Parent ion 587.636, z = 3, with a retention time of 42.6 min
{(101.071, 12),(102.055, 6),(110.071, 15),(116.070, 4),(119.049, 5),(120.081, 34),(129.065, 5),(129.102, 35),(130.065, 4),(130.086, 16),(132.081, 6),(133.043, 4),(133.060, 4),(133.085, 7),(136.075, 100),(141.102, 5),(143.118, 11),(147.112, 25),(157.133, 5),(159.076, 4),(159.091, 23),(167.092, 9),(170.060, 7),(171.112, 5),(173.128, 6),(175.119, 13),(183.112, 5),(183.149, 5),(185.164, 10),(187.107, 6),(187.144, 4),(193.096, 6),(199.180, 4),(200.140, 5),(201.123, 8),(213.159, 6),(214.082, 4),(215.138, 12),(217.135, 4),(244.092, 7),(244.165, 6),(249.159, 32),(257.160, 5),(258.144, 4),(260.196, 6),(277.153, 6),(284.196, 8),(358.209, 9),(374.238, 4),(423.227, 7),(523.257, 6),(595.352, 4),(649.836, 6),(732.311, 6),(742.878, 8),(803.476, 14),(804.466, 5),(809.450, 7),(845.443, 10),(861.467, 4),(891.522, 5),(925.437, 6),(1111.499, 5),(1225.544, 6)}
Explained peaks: 147.112: y1 +K, 260.196: y2 +I, 374.238: y3 +N, 861.467: y8, 649.836: y12^2, 742.878: y13^2 +W, 277.153: b2 +YL, 129.102: y1-H2O, 130.086: y1-NH3, 249.159: a2, 110.071: imm. H, 136.075: imm. Y, 159.091: imm. W
Putative peptide: YLWAAH[+57.0215]TSTLADNIK
Confidence: 35%
Could also be: nothing close
Neutral mass: 1759.886 Da

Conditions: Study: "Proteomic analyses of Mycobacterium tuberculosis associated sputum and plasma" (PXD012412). Organisms in this study: Mycobacterium tuberculosis and Homo sapiens. Digest: trypsin. Instrument: Q Exactive; fragmentation: HCD.